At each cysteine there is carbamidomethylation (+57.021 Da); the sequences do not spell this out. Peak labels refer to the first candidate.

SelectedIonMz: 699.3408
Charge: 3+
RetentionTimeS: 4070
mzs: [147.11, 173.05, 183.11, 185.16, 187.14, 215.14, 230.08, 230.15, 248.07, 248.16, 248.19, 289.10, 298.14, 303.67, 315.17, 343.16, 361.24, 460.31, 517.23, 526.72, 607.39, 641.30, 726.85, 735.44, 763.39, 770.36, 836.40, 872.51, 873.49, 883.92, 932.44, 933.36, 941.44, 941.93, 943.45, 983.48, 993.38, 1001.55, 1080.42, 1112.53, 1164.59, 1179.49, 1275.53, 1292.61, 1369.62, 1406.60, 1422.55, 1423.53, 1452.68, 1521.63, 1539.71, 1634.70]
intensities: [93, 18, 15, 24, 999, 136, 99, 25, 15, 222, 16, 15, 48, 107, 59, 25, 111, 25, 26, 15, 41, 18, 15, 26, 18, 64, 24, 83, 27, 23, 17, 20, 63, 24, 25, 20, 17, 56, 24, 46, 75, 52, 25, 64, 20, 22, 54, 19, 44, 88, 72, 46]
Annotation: y(1) (147.11), y(2) (248.16), y(3) (361.24), y(4) (460.31), y(5) (607.39), y(6) (735.44), y(7) (872.51), y(8) (1001.55), y(9) (1164.59), y(11) (1452.68), y(11)++ (726.85), y(12) (1539.71), y(12)++ (770.36), y(15)++ (883.92), y(16)++ (941.44), b(2) (215.14), y(2)-H2O (230.15), y(16)-H2O++ (932.44), a(2) (187.14), internal DG (173.05), internal DGG (230.08), internal SC (248.07), internal CQ (289.10), internal GGLS (315.17), internal LDGG (343.16)
Sequence: TLDGGLSCQYEHQFVITK [0.99]
Mods: only the fixed ones
Precursor mass error: -1.8 ppm
Backbone bonds with an ion: 13 of 17
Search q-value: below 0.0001
Protein match: Methionine aminopeptidase (map, A0AAX1K346)
Protein's organism: Streptococcus mutans
Order not fixed by the main ion series: T1-L2, G4-L6, C8-Q9

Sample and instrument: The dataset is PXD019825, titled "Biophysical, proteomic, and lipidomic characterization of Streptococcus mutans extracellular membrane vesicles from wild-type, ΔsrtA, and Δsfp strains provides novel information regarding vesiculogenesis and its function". The sample analysed here came from Streptococcus mutans serotype C. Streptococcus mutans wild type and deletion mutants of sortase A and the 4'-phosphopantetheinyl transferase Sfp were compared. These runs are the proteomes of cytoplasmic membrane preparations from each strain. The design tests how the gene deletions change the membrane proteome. Experimental condition: material: cytoplasmic membrane; medium: Terleckyj defined medium; genotype: wild type. Peptides were generated by digestion with trypsin. Measurements were performed with Q Exactive HF as the instrument.